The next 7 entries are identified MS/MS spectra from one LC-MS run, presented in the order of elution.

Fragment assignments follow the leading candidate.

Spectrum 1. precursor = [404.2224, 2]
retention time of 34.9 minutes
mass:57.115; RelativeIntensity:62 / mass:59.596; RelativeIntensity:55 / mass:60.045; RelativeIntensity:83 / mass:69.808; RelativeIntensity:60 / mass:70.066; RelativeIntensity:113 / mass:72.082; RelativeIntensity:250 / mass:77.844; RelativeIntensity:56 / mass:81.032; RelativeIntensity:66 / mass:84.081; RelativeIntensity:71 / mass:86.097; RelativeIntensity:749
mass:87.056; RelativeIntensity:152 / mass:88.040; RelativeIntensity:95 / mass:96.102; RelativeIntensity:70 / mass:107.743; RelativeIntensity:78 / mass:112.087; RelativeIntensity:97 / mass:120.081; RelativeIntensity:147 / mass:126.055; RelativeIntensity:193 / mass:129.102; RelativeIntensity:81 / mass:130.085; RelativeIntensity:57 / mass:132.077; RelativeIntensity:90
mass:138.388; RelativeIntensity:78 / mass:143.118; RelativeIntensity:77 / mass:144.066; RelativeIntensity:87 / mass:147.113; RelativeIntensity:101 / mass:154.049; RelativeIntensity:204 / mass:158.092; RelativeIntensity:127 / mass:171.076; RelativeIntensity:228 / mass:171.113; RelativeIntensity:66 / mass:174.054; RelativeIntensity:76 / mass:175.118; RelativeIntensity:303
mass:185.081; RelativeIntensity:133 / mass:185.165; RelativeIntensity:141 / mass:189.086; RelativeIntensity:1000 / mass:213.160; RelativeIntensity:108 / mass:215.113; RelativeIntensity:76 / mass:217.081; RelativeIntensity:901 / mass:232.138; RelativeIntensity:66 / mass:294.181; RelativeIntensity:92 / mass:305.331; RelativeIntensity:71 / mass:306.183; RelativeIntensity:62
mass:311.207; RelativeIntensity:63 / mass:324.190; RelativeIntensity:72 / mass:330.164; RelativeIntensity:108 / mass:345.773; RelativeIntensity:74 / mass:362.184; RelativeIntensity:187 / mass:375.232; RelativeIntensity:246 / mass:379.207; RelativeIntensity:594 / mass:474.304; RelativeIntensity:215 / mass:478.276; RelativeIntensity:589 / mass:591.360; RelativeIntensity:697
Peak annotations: 175.118: y1 +R, 232.138: y2 +G, 379.207: y3 +F, 478.276: y4 +V, 591.360: y5 +L, 217.081: b2 +SE, 330.164: b3 +L, 158.092: y1-NH3, 215.113: y2-NH3, 362.184: y3-NH3, 60.045: a1, 189.086: a2, 185.165: int(LV-CO), 213.160: int(LV), 72.082: imm. V, 86.097: imm. L/I, 112.087: imm. R-NH3, 120.081: imm. F
Interpretation: SELVFGR (confidence 0.99)

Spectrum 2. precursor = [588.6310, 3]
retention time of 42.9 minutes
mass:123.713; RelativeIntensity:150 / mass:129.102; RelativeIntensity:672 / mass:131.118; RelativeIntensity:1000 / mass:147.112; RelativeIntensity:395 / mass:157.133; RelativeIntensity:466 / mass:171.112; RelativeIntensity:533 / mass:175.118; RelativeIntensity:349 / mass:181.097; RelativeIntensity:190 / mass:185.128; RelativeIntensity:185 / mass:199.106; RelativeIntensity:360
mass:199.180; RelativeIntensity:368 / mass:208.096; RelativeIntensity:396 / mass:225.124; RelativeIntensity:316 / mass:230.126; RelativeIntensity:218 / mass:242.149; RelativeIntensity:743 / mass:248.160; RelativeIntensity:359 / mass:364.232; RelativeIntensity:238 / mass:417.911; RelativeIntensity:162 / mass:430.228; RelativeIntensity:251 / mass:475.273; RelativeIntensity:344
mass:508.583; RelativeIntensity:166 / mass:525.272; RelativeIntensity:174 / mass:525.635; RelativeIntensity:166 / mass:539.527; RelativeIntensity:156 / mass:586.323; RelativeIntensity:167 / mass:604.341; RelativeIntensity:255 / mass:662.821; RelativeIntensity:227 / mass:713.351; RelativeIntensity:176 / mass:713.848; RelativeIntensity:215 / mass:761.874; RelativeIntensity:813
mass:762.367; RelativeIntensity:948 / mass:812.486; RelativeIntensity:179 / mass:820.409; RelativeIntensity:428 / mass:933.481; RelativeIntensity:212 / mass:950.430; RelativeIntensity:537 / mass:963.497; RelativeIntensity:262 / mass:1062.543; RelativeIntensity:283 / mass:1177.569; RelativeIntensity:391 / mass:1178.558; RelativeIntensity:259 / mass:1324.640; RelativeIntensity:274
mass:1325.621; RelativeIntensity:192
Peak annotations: 147.112: y1 +K, 248.160: y2 +T, 604.341: y5 +RAE, 820.409: y7 +TD, 1062.543: y9 +EI, 1177.569: y10 +D, 1324.640: y11 +F, 662.821: y11++, 713.351: y12++ +T, 761.874: y13++ +P, 242.149: b2 +LQ, 129.102: y1-H2O, 430.228: y4-H2O, 586.323: y5-H2O, 225.124: b2-NH3, 713.848: y12++ isotope
Interpretation: LQPTFDEITDRAETK (confidence 0.99)

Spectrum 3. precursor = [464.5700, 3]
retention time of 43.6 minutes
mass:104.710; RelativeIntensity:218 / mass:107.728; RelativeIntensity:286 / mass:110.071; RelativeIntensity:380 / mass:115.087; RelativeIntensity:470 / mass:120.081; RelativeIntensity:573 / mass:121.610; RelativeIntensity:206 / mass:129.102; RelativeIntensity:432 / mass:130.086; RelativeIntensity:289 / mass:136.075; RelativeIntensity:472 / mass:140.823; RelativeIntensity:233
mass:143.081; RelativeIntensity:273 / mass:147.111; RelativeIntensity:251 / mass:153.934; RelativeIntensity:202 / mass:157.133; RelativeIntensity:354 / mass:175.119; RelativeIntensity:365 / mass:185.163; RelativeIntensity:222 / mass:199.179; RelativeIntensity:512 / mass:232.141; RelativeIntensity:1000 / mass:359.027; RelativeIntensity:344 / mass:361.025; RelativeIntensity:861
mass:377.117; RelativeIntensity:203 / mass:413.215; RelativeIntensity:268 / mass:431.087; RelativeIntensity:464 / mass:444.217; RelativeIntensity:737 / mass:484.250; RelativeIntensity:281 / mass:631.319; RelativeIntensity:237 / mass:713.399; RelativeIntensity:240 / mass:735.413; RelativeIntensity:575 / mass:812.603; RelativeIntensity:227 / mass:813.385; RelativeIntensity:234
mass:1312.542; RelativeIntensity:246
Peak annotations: 147.111: y1 +K, 413.215: y3 +HE, 484.250: y4 +A, 631.319: y5 +F, 143.081: b2 +AA, 129.102: y1-H2O, 130.086: y1-NH3, 115.087: a2, 110.071: imm. H, 120.081: imm. F, 136.075: imm. Y
Interpretation: AALLNDYFAHEK (confidence 0.90)

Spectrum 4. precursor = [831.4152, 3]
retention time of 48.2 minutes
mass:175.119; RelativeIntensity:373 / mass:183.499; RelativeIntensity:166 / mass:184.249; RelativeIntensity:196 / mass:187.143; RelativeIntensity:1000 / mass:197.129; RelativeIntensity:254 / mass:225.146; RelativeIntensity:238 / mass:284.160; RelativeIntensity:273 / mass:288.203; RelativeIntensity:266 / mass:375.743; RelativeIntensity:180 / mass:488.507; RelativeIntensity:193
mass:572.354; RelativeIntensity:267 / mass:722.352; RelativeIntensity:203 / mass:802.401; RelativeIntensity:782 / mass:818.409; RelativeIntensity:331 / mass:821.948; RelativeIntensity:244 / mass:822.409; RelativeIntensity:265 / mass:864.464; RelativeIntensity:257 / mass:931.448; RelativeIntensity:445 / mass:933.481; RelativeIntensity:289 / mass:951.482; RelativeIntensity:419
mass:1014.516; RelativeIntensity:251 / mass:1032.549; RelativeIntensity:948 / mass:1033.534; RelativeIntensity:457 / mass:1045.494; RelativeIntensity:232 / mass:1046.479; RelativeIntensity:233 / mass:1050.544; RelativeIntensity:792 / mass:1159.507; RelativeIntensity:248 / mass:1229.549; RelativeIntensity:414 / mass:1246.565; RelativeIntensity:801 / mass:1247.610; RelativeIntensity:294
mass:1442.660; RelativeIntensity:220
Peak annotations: 175.119: y1 +R, 288.203: y2 +I, 572.354: y5 +NAV, 802.401: y7 +DD, 931.448: y8 +E, 1045.494: y9 +N, 1246.565: y11 +SN, 1442.660: y13 +PV, 864.464: b8, 951.482: b9 +S, 1050.544: b10 +V, 1229.549: y11-NH3, 197.129: b2-H2O, 933.481: b9-H2O, 1032.549: b10-H2O, 1033.534: b10-NH3, 187.143: a2, 284.160: int(SVP)
Interpretation: TIGNIVHESVPVSNNEDDNAVIR (confidence 0.90)

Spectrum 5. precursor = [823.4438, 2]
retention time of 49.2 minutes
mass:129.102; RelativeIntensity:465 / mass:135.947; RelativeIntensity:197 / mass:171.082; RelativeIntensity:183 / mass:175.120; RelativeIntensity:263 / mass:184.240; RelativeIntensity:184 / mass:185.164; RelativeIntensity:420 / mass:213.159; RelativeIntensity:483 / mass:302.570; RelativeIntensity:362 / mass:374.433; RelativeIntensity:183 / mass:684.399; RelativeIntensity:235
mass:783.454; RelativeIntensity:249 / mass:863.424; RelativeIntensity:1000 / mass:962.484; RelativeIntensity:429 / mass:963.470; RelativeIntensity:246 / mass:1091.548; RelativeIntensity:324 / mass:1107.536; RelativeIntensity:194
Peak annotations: 175.120: y1 +R, 863.424: y7, 962.484: y8 +V, 1091.548: y9 +E, 213.159: b2 +LV, 684.399: b6, 783.454: b7 +V, 185.164: a2
Interpretation: LVVDKEVPETVFDR (confidence 0.90)

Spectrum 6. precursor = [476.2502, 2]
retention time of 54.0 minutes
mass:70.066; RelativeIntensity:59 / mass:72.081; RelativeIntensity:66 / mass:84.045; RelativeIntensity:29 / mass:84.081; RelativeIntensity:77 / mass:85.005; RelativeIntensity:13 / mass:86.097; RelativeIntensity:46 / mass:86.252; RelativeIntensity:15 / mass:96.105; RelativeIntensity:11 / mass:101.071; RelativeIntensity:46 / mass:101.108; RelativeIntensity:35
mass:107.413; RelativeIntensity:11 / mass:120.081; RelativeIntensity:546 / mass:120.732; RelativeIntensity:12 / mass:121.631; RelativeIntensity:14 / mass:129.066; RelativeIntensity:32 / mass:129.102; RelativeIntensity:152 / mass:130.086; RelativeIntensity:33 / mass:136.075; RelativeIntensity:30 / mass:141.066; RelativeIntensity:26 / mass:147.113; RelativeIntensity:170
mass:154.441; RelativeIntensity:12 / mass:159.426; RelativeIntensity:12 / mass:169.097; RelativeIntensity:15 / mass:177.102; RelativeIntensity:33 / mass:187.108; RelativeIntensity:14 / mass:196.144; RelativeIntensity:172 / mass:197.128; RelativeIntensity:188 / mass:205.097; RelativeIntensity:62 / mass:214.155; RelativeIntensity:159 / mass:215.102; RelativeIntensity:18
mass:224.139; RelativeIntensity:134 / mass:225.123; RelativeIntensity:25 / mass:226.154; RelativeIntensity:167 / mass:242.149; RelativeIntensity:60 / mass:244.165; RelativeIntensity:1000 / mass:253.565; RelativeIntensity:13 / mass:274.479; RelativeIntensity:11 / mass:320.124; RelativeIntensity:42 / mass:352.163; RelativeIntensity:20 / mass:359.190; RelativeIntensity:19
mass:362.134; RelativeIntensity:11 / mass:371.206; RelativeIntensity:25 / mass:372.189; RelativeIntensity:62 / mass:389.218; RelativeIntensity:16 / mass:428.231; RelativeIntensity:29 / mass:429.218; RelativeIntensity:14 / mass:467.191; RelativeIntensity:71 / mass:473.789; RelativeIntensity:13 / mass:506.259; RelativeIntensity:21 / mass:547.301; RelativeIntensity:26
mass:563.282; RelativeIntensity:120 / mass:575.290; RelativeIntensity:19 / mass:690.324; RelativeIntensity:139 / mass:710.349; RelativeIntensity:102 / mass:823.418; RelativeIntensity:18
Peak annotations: 147.113: y1 +K, 244.165: y2 +P, 359.190: y3 +D, 506.259: y4 +F, 563.282: y5 +G, 710.349: y6 +F, 242.149: b2 +QL, 389.218: b3 +F, 129.102: y1-H2O, 130.086: y1-NH3, 226.154: y2-H2O, 224.139: b2-H2O, 225.123: b2-NH3, 371.206: b3-H2O, 372.189: b3-NH3, 428.231: b4-H2O, 575.290: b5-H2O, 690.324: b6-H2O, 101.071: a1, 214.155: a2, 177.102: int(FG-CO), 205.097: int(FG), 320.124: int(GFD), 352.163: int(FGF), 467.191: int(FGFD), 70.066: imm. P, 84.045: imm. Q-NH3, 84.081: imm. K-NH3, 86.097: imm. L/I, 101.108: imm. K, 120.081: imm. F
Interpretation: QLFGFDPK (confidence 0.99)

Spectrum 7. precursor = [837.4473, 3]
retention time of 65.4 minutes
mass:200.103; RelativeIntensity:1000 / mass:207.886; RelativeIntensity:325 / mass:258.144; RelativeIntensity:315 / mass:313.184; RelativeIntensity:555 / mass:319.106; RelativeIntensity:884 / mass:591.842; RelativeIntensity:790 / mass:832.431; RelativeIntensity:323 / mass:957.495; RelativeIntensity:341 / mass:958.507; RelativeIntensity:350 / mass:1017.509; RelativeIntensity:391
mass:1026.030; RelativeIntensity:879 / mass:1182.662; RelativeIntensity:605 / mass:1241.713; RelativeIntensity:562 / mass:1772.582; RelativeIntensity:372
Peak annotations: 1182.662: y10, 591.842: y10++, 957.495: y16++, 200.103: b2 +AQ, 313.184: b3 +L, 1026.030: b17++, 258.144: y2-H2O, 1017.509: b17-NH3++
Interpretation: AQLFHQLNNFDPIRINELAEK (confidence 0.90)

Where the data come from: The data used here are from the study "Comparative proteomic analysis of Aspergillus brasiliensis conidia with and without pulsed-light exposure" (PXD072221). The biological material was derived from Aspergillus brasiliensis CBS 101740. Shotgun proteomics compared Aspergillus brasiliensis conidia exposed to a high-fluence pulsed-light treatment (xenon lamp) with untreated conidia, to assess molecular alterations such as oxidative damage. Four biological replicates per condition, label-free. Proteins briefly migrated in SDS-PAGE, excised as a single band, cysteines alkylated, trypsin digested; label-free LC-MS/MS on a Q Exactive HF. Proteins were cut into peptides with trypsin. The mass spectrometer used for acquisition was Q Exactive HF.